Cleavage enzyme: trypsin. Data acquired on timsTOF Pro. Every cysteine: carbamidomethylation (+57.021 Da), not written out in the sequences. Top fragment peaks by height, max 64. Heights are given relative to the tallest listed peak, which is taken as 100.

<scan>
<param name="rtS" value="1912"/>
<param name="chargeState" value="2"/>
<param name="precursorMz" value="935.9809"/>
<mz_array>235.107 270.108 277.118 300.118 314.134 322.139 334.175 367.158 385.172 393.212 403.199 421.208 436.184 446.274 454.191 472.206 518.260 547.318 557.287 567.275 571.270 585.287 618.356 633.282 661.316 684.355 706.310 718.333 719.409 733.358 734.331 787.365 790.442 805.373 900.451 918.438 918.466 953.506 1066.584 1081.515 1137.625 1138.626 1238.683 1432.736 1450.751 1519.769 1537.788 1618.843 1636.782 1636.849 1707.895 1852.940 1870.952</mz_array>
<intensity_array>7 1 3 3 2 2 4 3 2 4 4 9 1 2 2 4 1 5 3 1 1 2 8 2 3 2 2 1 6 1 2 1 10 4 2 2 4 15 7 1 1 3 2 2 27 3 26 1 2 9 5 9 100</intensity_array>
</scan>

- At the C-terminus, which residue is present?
  K (lysine).

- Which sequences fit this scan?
  YAVSPDTAIYATATGNKK [0.99]

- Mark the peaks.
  [(235.107, "b2+"), (300.118, "internal-SPD"), (314.134, "internal-PDT"), (334.175, "b3+"), (385.172, "internal-PDTA"), (393.212, "a4+"), (403.199, "b4-H2O+"), (421.208, "b4+"), (446.274, "y4+"), (518.260, "b5+"), (547.318, "y5+"), (618.356, "y6+"), (633.282, "b6+"), (661.316, "internal-PDTAIY"), (719.409, "y7+"), (734.331, "b7+"), (787.365, "b8-H2O+"), (790.442, "y8+"), (805.373, "b8+"), (900.451, "b9-H2O+"), (918.466, "b9+"), (953.506, "y9+"), (1066.584, "y10+"), (1081.515, "b10+"), (1137.625, "y11+"), (1238.683, "y12+"), (1432.736, "y14-H2O+"), (1450.751, "y14+"), (1519.769, "y15-H2O+"), (1537.788, "y15+"), (1618.843, "y16-H2O+"), (1636.849, "y16+"), (1707.895, "y17+"), (1870.952, "prec+")]

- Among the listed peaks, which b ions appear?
  b2, b3, b4, b5, b6, b7, b8, b9 and b10.

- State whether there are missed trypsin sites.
  The number of missed sites is 1: after K17.

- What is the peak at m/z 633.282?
  m/z 633.282, ion b6+, the first 6 residues (YAVSPD), charge 1+.

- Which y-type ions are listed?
  y4, y5, y6, y7, y8, y9, y10, y11, y12, y14, y15, y16 and y17.